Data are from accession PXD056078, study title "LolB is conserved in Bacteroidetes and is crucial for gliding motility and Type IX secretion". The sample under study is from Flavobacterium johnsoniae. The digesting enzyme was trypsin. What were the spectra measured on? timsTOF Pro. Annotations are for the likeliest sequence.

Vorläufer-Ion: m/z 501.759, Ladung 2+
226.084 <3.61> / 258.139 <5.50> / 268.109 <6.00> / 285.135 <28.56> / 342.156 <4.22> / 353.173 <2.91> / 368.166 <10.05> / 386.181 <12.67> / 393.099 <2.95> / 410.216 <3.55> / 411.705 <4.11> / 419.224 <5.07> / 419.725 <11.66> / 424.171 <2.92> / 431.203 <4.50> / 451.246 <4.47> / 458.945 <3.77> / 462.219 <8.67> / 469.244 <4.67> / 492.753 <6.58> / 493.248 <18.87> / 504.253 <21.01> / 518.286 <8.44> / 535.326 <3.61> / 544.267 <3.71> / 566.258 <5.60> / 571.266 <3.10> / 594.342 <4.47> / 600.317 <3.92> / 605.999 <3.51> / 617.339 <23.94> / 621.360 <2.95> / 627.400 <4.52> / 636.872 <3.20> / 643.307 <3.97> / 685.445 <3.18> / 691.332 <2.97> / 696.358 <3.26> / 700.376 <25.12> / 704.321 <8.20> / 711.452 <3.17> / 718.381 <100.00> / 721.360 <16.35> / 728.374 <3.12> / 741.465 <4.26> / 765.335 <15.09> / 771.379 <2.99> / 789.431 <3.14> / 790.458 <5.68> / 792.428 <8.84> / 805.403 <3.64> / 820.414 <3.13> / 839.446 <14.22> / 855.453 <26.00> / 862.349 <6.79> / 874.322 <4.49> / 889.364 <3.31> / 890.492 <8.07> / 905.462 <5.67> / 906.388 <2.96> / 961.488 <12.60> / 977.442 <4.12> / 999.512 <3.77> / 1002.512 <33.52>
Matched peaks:
  718.381 y_7
  1002.512 prec
  285.135 b_2
  855.453 y_8
  700.376 y_7-H2O
  617.339 y_6
  504.253 y_5
  493.248 prec-NH3^2+
  386.181 b_3
  368.166 b_3-H2O
  492.753 prec-H2O^2+
  419.224 y_8-H2O^2+
  600.317 b_5
  696.358 b_6-H2O
  771.379 b_7
Best candidate: FHTITNGGR (99%)
Elemental formula: C43H67N15O13
Theoretical neutral mass: 1001.5043 Da
Measured neutral mass: 1001.503 Da
Termini: one end was not made by the enzyme